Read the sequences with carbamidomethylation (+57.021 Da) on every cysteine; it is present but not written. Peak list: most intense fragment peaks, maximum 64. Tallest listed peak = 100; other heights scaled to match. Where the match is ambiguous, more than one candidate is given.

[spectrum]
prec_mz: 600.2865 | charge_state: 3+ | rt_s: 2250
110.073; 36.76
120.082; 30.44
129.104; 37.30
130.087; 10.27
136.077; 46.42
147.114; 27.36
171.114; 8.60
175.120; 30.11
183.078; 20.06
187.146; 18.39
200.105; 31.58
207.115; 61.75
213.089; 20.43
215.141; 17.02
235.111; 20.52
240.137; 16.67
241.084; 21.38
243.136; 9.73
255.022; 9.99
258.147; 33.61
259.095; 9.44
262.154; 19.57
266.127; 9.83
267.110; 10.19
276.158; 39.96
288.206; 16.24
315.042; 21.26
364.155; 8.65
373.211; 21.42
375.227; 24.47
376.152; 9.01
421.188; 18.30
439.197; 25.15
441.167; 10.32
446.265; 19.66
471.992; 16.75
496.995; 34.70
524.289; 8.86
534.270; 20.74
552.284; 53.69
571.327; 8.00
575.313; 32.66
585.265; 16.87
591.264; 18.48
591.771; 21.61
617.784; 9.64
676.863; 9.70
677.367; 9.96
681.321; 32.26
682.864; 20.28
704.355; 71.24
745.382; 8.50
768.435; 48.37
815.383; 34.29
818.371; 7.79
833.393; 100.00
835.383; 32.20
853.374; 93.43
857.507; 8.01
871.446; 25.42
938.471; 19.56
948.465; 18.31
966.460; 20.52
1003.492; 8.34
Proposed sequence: HEATLEDGLEEEAVEK
Assignment confidence: near certain
PTMs: none
Elemental formula: C75H119N19O32
Calculated monoisotopic mass: 1797.8269 Da
Intensity explained: 55%
Bonds covered: 13 of 15
Source protein: Zinc phosphodiesterase ELAC protein 2 (ELAC2, Q9BQ52)
Taxon: Homo sapiens
Precursor neutral mass: 1797.838 Da
What each peak is: 147.114 [y1], 276.158 [y2], 375.227 [y3], 446.265 [y4], 575.313 [y5], 704.355 [y6], 833.393 [y7], 1003.492 [y9], 267.110 [b2], 439.197 [b4], 552.284 [b5], 681.321 [b6], 853.374 [b8], 966.460 [b9], 129.104 [y1-H2O], 130.087 [y1-NH3], 258.147 [y2-H2O], 815.383 [y7-H2O], 421.188 [b4-H2O], 534.270 [b5-H2O], 524.289 [a5], 938.471 [a9], 171.114 [internal GL], 187.146 [internal TL-CO], 215.141 [internal TL], 241.084 [internal EE-H2O], 243.136 [internal LE], 259.095 [internal EE], 110.073 [immonium H]

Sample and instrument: The sample under study is from Homo sapiens. Acquired with HCD fragmentation.